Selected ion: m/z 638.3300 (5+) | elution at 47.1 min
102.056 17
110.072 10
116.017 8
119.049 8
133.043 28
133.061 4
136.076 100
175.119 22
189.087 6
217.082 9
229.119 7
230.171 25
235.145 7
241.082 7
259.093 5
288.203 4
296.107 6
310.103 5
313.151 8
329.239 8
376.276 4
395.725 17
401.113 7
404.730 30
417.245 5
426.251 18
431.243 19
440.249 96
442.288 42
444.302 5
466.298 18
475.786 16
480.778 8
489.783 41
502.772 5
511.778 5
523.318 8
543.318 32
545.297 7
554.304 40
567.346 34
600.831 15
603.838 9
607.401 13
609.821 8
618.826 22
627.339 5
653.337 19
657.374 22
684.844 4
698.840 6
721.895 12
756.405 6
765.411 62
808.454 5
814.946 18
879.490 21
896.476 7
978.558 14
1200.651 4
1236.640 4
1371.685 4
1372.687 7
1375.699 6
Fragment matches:
175.119	y1
288.203	y2
442.288	y5++
543.318	y7++
1200.651	y8
600.831	y8++
657.374	y9++
721.895	y10++
765.411	y11++
814.946	y12++
896.476	y13++
329.239	b1
466.298	b2
567.346	b3
808.454	b6
404.730	b6++
879.490	b7
440.249	b7++
978.558	b8
489.783	b8++
554.304	b9++
1236.640	b10
618.826	b10++
698.840	b11++
756.405	y11-H2O++
395.725	b6-H2O++
431.243	b7-H2O++
480.778	b8-H2O++
545.297	b9-H2O++
609.821	b10-H2O++
189.087	int. SE-CO
217.082	int. SE
229.119	int. VE
241.082	int. EE-H2O
259.093	int. EE
313.151	int. PSGA
102.056	imm E
110.072	imm H
133.043	imm C(cam)
136.076	imm Y
230.171	whole tag
Suggested sequence: (+229.16)-VHTPSGAVEEC(+57.02)YVSELDSDK(+229.16)HTIR
Match confidence: firm
Mods: a TMT 6/10/11-plex tag on the N-terminus, carbamidomethylation on C11 and a TMT 6/10/11-plex tag on K20
Formula: C131[13C]8H221N35[15N]2O46S
Protein: Filamin-C (Flnc, Q8VHX6)
Residues: 2445-2468
Organism: Mus musculus
Observed mass: 3186.614 Da
Residues whose order the peaks leave open: P4-G6, S18-D19, K20-T22

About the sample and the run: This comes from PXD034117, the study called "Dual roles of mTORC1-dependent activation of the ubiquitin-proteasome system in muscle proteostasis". Sample source (organism): Mus musculus. Recorded for this sample: material: skeletal muscle. Enzyme used for proteolysis: trypsin. What were the spectra measured on? Q Exactive HF.